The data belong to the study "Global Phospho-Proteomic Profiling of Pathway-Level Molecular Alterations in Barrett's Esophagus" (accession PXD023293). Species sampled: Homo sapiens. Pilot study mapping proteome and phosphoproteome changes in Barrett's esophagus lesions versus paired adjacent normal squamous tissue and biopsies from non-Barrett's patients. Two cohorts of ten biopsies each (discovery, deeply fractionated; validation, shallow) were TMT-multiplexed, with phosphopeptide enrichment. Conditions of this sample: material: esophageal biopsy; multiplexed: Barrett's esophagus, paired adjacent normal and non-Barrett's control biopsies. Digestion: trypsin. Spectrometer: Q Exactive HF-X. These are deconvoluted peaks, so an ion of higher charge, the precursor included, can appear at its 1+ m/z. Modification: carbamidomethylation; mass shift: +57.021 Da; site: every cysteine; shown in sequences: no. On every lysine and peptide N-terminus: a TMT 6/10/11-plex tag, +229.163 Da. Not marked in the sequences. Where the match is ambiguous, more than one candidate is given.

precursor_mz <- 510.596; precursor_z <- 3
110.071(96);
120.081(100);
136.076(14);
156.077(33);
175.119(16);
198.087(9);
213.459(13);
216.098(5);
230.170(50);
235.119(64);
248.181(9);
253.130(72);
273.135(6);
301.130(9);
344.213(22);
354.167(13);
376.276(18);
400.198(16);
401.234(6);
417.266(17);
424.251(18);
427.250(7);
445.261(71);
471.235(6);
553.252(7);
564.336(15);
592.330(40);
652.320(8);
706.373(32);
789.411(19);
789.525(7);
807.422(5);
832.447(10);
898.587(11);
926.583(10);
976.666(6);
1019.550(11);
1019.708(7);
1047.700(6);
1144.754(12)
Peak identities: 156.077 y(1)+ +H; 253.130 y(2)+ +P; 553.252 y(4)+ +YH; 652.320 y(5)+ +V; 344.213 b(1)+ +N; 445.261 b(2)+ +T; 592.330 b(3)+ +F; 706.373 b(4)+ +N; 807.422 b(5)+ +T; 235.119 y(2)-H2O+; 427.250 b(2)-H2O+; 789.411 b(5)-H2O+; 417.266 a(2)+; 564.336 a(3)+; 198.087 int NT-H2O; 216.098 int NT; 273.135 int YH-CO; 301.130 int YH; 400.198 int VYH; 471.235 int AVYH; 110.071 immonium H; 120.081 immonium F; 136.076 immonium Y; 230.170 intact tag
Likeliest peptide: NTFNTAVYHPH
Estimated probability: 99%
Modified residues: only the fixed ones
Formula: C67[13C]4H101N18[15N]O19
Theoretical neutral mass: 1528.7626 Da
Explained intensity: 81%
Bond coverage: 9 of 10
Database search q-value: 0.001
Precursor neutral mass: 1528.766 Da
Peptide ends: one end was not made by the enzyme
Order not fixed by the main ion series: Y8-H9